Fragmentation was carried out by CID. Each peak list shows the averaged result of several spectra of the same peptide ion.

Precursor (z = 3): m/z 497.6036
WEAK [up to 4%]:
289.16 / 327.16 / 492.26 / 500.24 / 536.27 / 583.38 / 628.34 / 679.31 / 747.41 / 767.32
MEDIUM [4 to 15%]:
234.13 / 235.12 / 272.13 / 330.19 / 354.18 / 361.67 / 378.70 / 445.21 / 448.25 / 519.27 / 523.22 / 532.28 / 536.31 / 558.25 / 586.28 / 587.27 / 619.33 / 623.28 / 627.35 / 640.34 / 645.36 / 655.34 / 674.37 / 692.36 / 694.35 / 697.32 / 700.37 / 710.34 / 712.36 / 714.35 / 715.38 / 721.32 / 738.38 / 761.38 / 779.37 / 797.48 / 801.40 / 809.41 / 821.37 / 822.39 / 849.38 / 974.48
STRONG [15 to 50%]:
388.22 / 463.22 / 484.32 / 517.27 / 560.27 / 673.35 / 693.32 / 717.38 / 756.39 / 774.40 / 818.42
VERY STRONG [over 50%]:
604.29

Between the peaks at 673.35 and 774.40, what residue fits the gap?
The observed gap, 101.05, agrees with the residue mass of threonine (T), 101.05.

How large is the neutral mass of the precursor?
1489.789 Da, the result of (m/z minus 1.00728) times 3.

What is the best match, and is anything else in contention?
HPLDPLTISEVNR, 99%

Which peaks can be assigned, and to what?
y2 289.16
y3 388.22
y4 517.27
y5 604.29
y6 717.38
y7 818.42
b2 235.12
b4 463.22
b5 560.27
b6 673.35
b7 774.40
y2-NH3 272.13
y4-NH3 500.24
y5-H2O 586.28
y5-NH3 587.27
y7-NH3 801.40
b3-H2O 330.19
b4-H2O 445.21
b6-H2O 655.34
b7-H2O 756.39
b7-H2O^2 378.70
a5 532.28
a6 645.36
int. PLDPL 536.31
b6 M+1 674.37

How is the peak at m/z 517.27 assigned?
m/z 517.27 is y4: the last 4 residues (EVNR), charge 1+.

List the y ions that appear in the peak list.
y2, y3, y4, y5, y6 and y7.